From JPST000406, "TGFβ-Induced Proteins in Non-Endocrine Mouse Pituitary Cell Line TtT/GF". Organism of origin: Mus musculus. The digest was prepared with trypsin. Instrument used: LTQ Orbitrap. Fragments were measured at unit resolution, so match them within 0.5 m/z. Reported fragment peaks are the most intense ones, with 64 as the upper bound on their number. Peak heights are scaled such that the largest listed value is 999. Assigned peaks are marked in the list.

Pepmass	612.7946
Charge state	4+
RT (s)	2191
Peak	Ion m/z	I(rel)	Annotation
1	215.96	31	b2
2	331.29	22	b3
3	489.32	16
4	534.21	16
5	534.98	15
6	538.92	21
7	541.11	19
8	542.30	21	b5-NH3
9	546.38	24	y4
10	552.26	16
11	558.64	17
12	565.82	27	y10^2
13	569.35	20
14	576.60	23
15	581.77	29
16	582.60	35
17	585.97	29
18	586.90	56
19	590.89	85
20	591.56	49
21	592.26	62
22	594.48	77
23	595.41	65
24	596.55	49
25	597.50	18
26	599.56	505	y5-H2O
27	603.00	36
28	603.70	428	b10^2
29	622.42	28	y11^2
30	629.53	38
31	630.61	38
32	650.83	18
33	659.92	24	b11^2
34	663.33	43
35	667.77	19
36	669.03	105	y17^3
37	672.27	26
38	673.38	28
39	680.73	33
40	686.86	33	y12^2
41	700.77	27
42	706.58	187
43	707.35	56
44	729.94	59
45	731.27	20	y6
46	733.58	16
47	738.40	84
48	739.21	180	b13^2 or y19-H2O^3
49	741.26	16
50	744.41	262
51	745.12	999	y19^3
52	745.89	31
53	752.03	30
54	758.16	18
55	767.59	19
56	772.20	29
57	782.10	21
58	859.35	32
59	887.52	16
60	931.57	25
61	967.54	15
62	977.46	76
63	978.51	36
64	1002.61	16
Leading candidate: SQDLDDHQHELSALQNAHQQK[+6.0201], 0.99
Modified residues: a heavy SILAC label on K21
Elemental formula: C94[13C]6H156N34O38
Theoretical neutral mass: 2447.1521 Da
Bond coverage: 8 of 20
Protein match: Thyroid hormone receptor interactor 11 (Trip11, B2RY51)
Protein positions: 226-246
Observed mass: 2447.149 Da